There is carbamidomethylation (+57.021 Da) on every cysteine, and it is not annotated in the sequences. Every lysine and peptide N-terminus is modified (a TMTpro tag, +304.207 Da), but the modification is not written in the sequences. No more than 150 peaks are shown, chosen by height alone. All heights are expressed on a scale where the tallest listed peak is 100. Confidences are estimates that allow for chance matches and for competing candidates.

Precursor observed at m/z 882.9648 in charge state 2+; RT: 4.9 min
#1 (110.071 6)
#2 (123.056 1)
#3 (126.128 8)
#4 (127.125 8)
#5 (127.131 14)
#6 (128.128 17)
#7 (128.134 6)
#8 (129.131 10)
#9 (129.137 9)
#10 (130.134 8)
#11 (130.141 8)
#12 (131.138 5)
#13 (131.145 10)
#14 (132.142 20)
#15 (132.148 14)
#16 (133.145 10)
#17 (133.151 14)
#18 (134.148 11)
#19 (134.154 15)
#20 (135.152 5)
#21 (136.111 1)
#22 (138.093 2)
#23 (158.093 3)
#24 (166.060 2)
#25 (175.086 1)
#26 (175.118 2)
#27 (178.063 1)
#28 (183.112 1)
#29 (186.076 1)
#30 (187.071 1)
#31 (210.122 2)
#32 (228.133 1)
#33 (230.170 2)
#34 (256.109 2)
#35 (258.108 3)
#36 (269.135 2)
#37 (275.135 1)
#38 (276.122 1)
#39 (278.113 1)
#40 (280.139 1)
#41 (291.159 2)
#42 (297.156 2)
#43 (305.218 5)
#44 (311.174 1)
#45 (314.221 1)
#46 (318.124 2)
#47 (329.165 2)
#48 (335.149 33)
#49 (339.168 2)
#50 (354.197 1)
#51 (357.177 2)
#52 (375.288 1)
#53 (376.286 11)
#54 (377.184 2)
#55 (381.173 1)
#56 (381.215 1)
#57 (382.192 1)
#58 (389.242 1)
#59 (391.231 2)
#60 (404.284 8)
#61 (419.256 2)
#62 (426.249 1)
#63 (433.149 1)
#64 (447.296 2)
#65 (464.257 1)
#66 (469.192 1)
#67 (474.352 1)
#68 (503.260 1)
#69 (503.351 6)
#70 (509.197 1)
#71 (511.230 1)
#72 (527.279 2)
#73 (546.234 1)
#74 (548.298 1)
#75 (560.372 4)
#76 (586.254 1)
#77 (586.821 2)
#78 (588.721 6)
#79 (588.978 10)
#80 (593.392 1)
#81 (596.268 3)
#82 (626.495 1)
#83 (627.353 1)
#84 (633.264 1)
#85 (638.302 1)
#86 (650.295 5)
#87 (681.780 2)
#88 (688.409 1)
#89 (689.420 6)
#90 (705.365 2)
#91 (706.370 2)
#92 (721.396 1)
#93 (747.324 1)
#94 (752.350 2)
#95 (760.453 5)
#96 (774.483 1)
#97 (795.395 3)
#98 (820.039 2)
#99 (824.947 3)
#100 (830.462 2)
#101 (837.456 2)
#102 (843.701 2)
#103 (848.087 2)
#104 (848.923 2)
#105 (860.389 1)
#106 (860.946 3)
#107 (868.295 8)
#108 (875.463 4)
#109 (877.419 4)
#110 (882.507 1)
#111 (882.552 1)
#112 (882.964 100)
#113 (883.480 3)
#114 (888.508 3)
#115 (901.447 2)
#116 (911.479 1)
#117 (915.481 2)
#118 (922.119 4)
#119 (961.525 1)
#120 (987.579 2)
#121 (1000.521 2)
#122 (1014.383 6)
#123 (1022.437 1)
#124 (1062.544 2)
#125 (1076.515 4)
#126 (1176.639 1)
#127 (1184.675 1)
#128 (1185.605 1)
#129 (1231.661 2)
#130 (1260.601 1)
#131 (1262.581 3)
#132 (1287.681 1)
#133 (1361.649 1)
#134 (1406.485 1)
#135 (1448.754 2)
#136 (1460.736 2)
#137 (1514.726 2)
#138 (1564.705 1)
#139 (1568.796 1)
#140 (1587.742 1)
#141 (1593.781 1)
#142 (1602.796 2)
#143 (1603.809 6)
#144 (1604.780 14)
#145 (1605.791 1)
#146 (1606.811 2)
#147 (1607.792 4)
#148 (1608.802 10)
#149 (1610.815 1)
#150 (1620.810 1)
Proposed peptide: VVGEAQVQSLDCR, 99%
Modified residues: only the fixed ones; Molecular formula: C67[13C]7H126N20[15N]2O25S; Theoretical neutral mass: 1763.9161 Da; Precursor error: -0.6 ppm; Share of listed intensity explained: 64%; Bond coverage: 10 of 12; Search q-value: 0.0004; Taxon: Homo sapiens; Neutral mass: 1763.915 Da
Matched peaks: 882.96 = precursor 2+; 335.15 = y2; 132.14 = tag reporter; 128.13 = tag reporter; 134.15 = tag reporter; 133.15 = tag reporter; 132.15 = tag reporter; 127.13 = tag reporter; 134.15 = tag reporter; 376.29 = a1; 129.13 = tag reporter; 133.15 = tag reporter; 131.15 = tag reporter; 129.14 = tag reporter; 130.13 = tag reporter; 126.13 = tag reporter; 127.13 = tag reporter; 130.14 = tag reporter; 404.28 = b1; 689.42 = b4; 503.35 = b2; 128.13 = tag reporter; 760.45 = b5; 135.15 = tag reporter; 650.30 = y5; 131.14 = tag reporter; 1076.52 = y9; 877.42 = y7; 560.37 = b3; 1262.58 = y11; 888.51 = b6; 158.09 = y1-NH3; 258.11 = int. GEA; 175.12 = y1; 987.58 = b7; 318.12 = y2-NH3; 357.18 = int. VGEA; 633.26 = y5-NH3; 546.23 = y4-NH3; 860.39 = y7-NH3; 433.15 = y3-NH3; 1361.65 = y12

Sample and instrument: Organism(s): Homo sapiens. Experimental condition: run type: fraction series; material: spinal cord tissue; extract: high-pH reversed-phase peptide fraction; fraction: 60. Peptides were produced with trypsin as the protease. The spectra come from Orbitrap Astral, and fragmentation was by HCD.